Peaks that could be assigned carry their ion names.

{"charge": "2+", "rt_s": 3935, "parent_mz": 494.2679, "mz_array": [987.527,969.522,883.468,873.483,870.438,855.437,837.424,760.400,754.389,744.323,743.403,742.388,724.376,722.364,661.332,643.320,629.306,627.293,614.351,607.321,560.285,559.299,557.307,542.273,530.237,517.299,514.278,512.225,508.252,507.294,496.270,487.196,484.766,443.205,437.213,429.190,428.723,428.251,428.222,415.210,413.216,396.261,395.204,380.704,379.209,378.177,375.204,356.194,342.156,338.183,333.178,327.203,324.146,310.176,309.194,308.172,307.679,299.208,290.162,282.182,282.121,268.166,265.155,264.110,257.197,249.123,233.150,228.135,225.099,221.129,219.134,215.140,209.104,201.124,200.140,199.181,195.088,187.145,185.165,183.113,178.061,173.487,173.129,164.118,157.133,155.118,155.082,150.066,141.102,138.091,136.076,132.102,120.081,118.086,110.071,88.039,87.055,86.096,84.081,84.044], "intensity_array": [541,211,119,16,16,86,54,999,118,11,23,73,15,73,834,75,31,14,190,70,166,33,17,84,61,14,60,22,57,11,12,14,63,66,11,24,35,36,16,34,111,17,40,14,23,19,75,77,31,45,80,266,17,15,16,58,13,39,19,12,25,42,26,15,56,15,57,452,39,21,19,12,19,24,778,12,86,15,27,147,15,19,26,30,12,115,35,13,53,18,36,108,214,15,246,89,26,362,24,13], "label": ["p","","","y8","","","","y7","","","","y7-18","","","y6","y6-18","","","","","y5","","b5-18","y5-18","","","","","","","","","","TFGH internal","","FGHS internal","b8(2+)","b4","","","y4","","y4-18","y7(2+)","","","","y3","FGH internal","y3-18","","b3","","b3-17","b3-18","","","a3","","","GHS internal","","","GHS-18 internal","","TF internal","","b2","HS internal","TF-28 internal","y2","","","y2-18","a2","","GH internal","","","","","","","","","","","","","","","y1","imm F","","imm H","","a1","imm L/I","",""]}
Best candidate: NLVTFGHSL (high, 99%)
Modifications: none
Calculated monoisotopic mass: 986.5185 Da
Error: +2.7 ppm
Share of listed intensity explained: 69%

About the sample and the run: The specimen is from Homo sapiens. Experimental condition: run type: fraction series; strain: SK-N-MC expressing HLA-A*02:01; material: cells; health: Ewing sarcoma; treatment: untreated; extract: HLA class I peptides (bb7.2 immunoprecipitation); fraction: 4. Take into account that no protease digestion was applied to these peptides. MS used: Orbitrap Fusion.